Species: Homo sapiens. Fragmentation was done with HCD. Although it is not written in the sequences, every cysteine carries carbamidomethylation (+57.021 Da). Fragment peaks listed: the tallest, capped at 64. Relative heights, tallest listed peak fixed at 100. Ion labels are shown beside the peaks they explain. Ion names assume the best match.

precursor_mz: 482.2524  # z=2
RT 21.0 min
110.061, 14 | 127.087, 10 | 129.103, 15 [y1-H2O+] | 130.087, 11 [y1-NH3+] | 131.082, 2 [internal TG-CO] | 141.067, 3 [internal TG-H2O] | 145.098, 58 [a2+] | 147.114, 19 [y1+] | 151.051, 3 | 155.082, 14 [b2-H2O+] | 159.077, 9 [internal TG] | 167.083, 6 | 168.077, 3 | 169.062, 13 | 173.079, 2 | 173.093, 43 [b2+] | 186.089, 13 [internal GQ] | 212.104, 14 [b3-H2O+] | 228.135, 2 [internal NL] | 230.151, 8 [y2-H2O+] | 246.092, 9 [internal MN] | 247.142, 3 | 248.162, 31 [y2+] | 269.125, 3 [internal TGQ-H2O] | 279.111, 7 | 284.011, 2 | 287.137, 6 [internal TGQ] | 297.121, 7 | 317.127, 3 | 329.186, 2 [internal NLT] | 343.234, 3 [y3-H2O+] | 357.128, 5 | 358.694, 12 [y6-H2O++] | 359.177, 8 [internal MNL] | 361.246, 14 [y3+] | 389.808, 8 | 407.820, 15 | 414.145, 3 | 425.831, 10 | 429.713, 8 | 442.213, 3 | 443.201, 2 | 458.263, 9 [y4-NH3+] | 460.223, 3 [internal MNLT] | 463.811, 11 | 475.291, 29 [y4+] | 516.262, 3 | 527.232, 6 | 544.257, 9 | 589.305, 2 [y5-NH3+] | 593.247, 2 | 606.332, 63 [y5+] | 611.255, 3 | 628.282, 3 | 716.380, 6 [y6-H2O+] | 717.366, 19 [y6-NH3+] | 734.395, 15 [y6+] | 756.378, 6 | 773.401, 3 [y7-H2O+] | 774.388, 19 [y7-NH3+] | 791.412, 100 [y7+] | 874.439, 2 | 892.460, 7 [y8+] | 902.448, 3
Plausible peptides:
#1 ATGQMNLTK | almost certain
Theoretical neutral mass: 962.4855 Da
Observed mass: 962.490 Da